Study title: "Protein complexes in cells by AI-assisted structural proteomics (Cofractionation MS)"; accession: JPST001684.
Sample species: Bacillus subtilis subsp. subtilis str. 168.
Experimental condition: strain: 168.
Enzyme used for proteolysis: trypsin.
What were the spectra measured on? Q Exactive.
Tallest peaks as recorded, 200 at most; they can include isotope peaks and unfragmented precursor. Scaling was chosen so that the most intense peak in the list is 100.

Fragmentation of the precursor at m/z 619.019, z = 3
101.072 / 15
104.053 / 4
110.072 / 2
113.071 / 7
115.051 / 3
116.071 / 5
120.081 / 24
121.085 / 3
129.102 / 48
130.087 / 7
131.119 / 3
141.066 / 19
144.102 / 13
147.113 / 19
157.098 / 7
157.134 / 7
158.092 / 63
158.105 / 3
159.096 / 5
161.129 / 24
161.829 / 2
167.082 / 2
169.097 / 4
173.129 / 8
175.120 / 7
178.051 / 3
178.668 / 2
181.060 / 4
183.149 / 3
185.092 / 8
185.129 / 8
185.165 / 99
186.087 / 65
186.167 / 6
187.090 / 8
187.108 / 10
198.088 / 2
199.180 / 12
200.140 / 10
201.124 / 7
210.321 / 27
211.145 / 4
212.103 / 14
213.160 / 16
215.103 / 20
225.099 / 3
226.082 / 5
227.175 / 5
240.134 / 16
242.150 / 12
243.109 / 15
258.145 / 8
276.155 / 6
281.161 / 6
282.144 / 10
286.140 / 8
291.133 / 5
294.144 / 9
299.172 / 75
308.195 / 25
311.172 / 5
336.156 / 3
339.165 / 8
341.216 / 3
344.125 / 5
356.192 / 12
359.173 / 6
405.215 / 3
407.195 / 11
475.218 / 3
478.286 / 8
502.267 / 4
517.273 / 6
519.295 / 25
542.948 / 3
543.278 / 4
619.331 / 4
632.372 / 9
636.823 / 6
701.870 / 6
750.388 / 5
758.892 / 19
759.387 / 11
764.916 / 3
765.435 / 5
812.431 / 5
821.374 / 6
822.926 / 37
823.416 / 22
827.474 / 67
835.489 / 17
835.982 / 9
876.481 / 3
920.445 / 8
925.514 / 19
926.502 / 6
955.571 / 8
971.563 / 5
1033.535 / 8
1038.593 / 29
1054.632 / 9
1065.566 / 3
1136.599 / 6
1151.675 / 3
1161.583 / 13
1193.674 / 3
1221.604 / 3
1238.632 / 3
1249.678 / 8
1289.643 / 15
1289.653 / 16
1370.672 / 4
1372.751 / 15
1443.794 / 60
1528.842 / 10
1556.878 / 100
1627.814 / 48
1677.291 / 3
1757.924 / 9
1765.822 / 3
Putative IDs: no peptide assigned
Observed mass: 1854.035 Da